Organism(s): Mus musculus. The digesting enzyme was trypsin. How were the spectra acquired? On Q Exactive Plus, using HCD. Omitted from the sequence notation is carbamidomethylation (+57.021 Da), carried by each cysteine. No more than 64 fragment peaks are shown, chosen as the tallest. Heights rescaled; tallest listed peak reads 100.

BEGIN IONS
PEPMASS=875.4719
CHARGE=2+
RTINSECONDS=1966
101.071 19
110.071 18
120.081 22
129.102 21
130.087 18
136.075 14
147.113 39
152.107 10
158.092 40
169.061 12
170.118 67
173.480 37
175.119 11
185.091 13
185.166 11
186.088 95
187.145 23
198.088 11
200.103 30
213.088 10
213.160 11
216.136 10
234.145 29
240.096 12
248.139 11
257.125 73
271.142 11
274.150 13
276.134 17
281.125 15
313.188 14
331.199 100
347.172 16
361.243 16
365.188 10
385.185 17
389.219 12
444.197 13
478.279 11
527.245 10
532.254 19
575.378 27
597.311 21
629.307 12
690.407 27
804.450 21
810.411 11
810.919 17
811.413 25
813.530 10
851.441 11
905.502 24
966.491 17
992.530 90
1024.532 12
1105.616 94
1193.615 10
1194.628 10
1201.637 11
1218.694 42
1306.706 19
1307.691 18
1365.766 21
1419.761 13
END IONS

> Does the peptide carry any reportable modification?
Yes (hydroxyisobutyrylation on K12).

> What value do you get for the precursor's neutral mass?
(m/z − 1.00728) × 2 = 1748.929 Da.

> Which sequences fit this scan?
{"NAAQFLLSTNDK[hydroxyisobutyryl]TIK": "90%"}

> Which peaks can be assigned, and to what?
101.071 is imm(Q) | 120.081 is imm(F) | 129.102 is y1-H2O | 130.087 is y1-NH3 | 147.113 is y1 | 158.092 is a2 | 169.061 is b2-NH3 | 186.088 is b2 | 200.103 is internal-AQ | 240.096 is b3-NH3 | 248.139 is internal-QF-CO | 257.125 is b3 | 271.142 is internal-AAQ | 276.134 is internal-QF | 347.172 is internal-AQF | 361.243 is y3 | 385.185 is b4 | 389.219 is internal-QFL | 532.254 is b5 | 575.378 is y4 | 690.407 is y5 | 804.450 is y6 | 905.502 is y7 | 992.530 is y8 | 1105.616 is y9 | 1218.694 is y10 | 1365.766 is y11

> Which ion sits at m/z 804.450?
The signal at m/z 804.450 corresponds to y6, namely the last 6 residues (NDKTIK), charge 1+.

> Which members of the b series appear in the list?
b2, b3, b4 and b5.